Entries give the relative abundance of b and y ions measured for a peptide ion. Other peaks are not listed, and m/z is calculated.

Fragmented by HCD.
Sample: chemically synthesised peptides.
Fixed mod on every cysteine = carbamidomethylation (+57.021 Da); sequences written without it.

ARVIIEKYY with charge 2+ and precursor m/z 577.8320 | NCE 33
182.081 [2500] <y(1)+>,
228.146 [500] <b(2)+>,
327.214 [300] <b(3)+>,
345.145 [2900] <y(2)+>,
405.763 [200] <b(7)++>,
440.298 [1600] <b(4)+>,
473.239 [400] <y(3)+>,
487.295 [6298] <b(8)++>,
553.382 [3401] <b(5)+>,
602.282 [200] <y(4)+>,
682.425 [7797] <b(6)+>,
810.520 [9999] <b(7)+>

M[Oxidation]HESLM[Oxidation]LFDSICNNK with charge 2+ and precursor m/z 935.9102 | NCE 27
147.113 [937] <y(1)+>,
261.156 [2500] <y(2)+>,
285.102 [9999] <b(2)+>,
375.199 [2500] <y(3)+>,
414.144 [6562] <b(3)+>,
501.176 [2812] <b(4)+>,
535.229 [6562] <y(4)+>,
568.741 [312] <b(9)++>,
612.257 [625] <b(10)++>,
614.260 [2500] <b(5)+>,
648.313 [937] <y(5)+>,
735.345 [5312] <y(6)+>,
761.296 [2187] <b(6)+>,
850.372 [4375] <y(7)+>,
862.393 [1875] <y(14)++>,
874.380 [2187] <b(7)+>,
997.441 [3750] <y(8)+>,
1021.448 [1562] <b(8)+>,
1110.525 [3125] <y(9)+>,
1136.475 [1562] <b(9)+>,
1223.507 [625] <b(10)+>,
1257.560 [2500] <y(10)+>,
1336.591 [937] <b(11)+>,
1370.644 [937] <y(11)+>,
1457.676 [3125] <y(12)+>,
1586.719 [2500] <y(13)+>

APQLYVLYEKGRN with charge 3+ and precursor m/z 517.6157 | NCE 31
169.097 [3556] <b(2)+>,
237.643 [667] <y(4)++>,
297.156 [1111] <b(3)+>,
302.164 [667] <y(5)++>,
346.183 [2667] <y(3)+>,
383.696 [2001] <y(6)++>,
410.240 [1111] <b(4)+>,
440.238 [3779] <y(7)++>,
474.278 [3779] <y(4)+>,
489.772 [3334] <y(8)++>,
571.304 [6000] <y(9)++>,
603.321 [5111] <y(5)+>,
627.846 [9999] <y(10)++>,
672.372 [889] <b(6)+>,
691.875 [6668] <y(11)++>,
740.401 [1778] <y(12)++>,
766.384 [5333] <y(6)+>,
879.468 [4001] <y(7)+>,
978.537 [1333] <y(8)+>,
1141.600 [1556] <y(9)+>

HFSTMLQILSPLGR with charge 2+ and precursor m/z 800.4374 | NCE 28
175.119 [400] <y(1)+>,
232.140 [300] <y(2)+>,
285.135 [9999] <b(2)+>,
372.167 [1100] <b(3)+>,
442.277 [2500] <y(4)+>,
473.214 [600] <b(4)+>,
529.309 [3300] <y(5)+>,
604.255 [1000] <b(5)+>,
642.393 [2700] <y(6)+>,
717.339 [1700] <b(6)+>,
731.908 [200] <y(13)++>,
755.477 [1899] <y(7)+>,
845.397 [1400] <b(7)+>,
883.536 [3200] <y(8)+>,
958.482 [1400] <b(8)+>,
996.620 [2800] <y(9)+>,
1071.566 [1800] <b(9)+>,
1127.661 [1200] <y(10)+>,
1158.598 [1100] <b(10)+>,
1228.708 [1800] <y(11)+>,
1315.740 [9198] <y(12)+>,
1462.809 [2199] <y(13)+>

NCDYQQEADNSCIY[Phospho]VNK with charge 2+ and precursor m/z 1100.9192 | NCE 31
147.113 [1000] <y(1)+>,
261.156 [5497] <y(2)+>,
275.081 [9501] <b(2)+>,
360.224 [3899] <y(3)+>,
390.108 [9999] <b(3)+>,
553.171 [3401] <b(4)+>,
603.254 [9398] <y(4)+>,
716.338 [1400] <y(5)+>,
809.288 [1600] <b(6)+>,
876.369 [1500] <y(6)+>,
938.331 [1300] <b(7)+>,
963.401 [1400] <y(7)+>,
1009.368 [1100] <b(8)+>,
1077.443 [4399] <y(8)+>,
1192.470 [1999] <y(9)+>,
1263.508 [5497] <y(10)+>

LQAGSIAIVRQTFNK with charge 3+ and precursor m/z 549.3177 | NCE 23
242.150 [2199] <b(2)+>,
313.187 [300] <b(3)+>,
538.814 [300] <y(9)++>,
595.356 [200] <y(10)++>,
638.872 [100] <y(11)++>,
667.383 [1600] <y(12)++>,
702.902 [9999] <y(13)++>,
766.931 [800] <y(14)++>

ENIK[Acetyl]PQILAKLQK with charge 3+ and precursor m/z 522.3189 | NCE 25
244.093 [300] <b(2)+>,
350.739 [100] <y(6)++>,
471.311 [100] <y(8)++>,
519.837 [9999] <y(9)++>,
527.282 [100] <b(4)+>,
587.388 [300] <y(5)+>,
604.890 [2700] <y(10)++>,
661.432 [1100] <y(11)++>,
700.472 [400] <y(6)+>,
718.453 [100] <y(12)++>,
813.556 [300] <y(7)+>,
1038.667 [200] <y(9)+>

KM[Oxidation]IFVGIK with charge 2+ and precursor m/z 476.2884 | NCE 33
147.113 [9999] <y(1)+>,
260.197 [1800] <y(2)+>,
276.138 [400] <b(2)+>,
317.218 [2800] <y(3)+>,
389.222 [200] <b(3)+>,
416.287 [1600] <y(4)+>,
536.290 [800] <b(4)+>,
563.355 [1800] <y(5)+>,
635.359 [400] <b(5)+>,
676.439 [3200] <y(6)+>,
692.380 [1800] <b(6)+>,
805.464 [600] <b(7)+>,
823.475 [1800] <y(7)+>

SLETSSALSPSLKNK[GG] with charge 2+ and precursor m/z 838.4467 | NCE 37
201.123 [8300] <b(2)+>,
261.156 [3100] <y(1)+>,
330.166 [3000] <b(3)+>,
375.199 [5000] <y(2)+>,
431.214 [1200] <b(4)+>,
503.294 [7597] <y(3)+>,
518.246 [200] <b(5)+>,
616.378 [2500] <y(4)+>,
676.315 [200] <b(7)+>,
703.410 [1300] <y(5)+>,
800.462 [9999] <y(6)+>,
887.495 [4799] <y(7)+>,
1000.579 [1600] <y(8)+>,
1071.616 [1000] <y(9)+>,
1158.648 [1100] <y(10)+>,
1245.680 [900] <y(11)+>,
1346.727 [700] <y(12)+>,
1475.770 [200] <y(13)+>